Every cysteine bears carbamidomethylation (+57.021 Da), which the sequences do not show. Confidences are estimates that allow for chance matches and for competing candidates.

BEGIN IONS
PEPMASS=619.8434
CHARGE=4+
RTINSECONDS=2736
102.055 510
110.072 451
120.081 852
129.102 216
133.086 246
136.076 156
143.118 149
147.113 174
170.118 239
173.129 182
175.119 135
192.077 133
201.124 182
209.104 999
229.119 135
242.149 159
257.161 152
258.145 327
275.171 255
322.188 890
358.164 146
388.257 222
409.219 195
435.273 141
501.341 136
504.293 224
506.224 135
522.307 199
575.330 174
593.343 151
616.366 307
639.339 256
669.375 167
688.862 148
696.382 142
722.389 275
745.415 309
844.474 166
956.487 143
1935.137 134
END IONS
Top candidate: AHILSAEFGK(hib)HLLEVEDLLQK [85%]
Calculated monoisotopic mass: 2475.3373 Da
Share of listed intensity explained: 83%
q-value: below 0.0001
Protein: Spectrin beta chain, erythrocytic (Sptb, P15508)
Observed mass: 2475.344 Da
Residues the ladder does not order: A1-H2, F8-H11, L12-E14
Ions assigned: 102.055 (E immonium); 110.072 (H immonium); 120.081 (F immonium); 129.102 (y1-18); 147.113 (y1); 173.129 (int. LS-28); 201.124 (int. LS); 209.104 (b2); 229.119 (int. EV); 242.149 (int. LQ); 257.161 (y2-18); 258.145 (y2-17); 275.171 (y2); 322.188 (b3); 358.164 (int. EVE); 388.257 (y3); 409.219 (int. GK(hib)H); 435.273 (b4); 501.341 (y4); 504.293 (b5-18); 522.307 (b5); 575.330 (b6-18); 593.343 (b6); 616.366 (y5); 639.339 (b11^2+); 722.389 (b7); 745.415 (y6); 844.474 (y7); 956.487 (y8-17)

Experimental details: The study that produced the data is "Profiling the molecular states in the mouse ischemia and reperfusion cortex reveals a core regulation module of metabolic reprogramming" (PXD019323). Sample origin: Mus musculus. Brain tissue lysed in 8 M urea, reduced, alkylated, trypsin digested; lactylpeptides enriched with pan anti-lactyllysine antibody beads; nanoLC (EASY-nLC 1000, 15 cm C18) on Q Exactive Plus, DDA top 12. The digest was prepared with trypsin. Fragmentation: HCD; instrument: Q Exactive Plus.